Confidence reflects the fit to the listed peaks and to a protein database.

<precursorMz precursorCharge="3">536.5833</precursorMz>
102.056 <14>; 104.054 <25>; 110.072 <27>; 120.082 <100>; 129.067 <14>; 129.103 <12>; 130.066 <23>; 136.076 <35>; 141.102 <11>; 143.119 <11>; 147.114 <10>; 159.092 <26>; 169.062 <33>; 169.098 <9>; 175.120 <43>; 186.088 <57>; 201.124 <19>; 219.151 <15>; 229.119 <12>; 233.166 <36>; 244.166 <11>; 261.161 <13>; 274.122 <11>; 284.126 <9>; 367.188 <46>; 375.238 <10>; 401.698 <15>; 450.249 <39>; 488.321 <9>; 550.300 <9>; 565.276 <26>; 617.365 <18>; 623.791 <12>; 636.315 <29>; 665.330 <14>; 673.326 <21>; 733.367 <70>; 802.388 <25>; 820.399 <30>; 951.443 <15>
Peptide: GQLGN(deam)WMSPADFQR [98%]
PTMs: deamidation on N5; Chemical formula: C70H102N20O22S; Precursor mass error: +5.1 ppm; Intensity explained: 63%; Bonds covered: 8 of 13; Precursor neutral mass: 1606.728 Da; Residues the ladder does not order: G1-Q2, L3-W6, F12-Q13
Annotated peaks: immonium M 104.054, immonium F 120.082, internal PA-CO 141.102, immonium W 159.092, b2-NH3 169.062, internal PA 169.098, y1 175.120, b2 186.088, internal PAD 284.126, y6++ 367.188, y7-H2O++ 401.698, y3 450.249, y4 565.276, y5 636.315, y6 733.367, y7-H2O 802.388, y7 820.399, y8 951.443

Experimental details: The sample material stems from Homo sapiens. Recorded for this sample: method: Q Exactive, LC-MS/MS. The enzyme used for digestion was trypsin. These are HCD spectra.